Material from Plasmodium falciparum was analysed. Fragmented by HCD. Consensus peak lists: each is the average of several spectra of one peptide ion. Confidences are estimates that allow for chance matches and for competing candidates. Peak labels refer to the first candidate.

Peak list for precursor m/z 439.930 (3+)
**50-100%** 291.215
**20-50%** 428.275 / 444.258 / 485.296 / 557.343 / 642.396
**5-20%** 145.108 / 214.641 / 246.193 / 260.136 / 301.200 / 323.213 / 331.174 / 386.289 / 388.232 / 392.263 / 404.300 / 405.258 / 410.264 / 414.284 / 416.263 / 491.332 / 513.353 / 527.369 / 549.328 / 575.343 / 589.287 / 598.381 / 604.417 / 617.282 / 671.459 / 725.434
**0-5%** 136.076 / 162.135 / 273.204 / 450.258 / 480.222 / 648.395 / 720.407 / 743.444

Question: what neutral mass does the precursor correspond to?
By the relation M = (m/z − 1.00728) × 3, M is 1316.768 Da.

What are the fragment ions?
291.22: y1 +K[iTRAQ4plex] | 428.28: y2 +H | 214.64: y2++ | 485.30: y3 +G | 598.38: y4 +L | 260.14: b1 +[iTRAQ4plex]-D | 331.17: b2 +A | 444.26: b3 +I | 557.34: b4 +I | 720.41: b5 +Y | 273.20: y1-H2O | 410.26: y2-H2O | 416.26: a3 | 136.08: imm(Y) | 145.11: whole tag

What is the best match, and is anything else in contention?
  [iTRAQ4plex]-DAIIYLGHK[iTRAQ4plex] 0.99

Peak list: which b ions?
b1, b2, b3, b4 and b5.

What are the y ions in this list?
y1, y2, y3 and y4.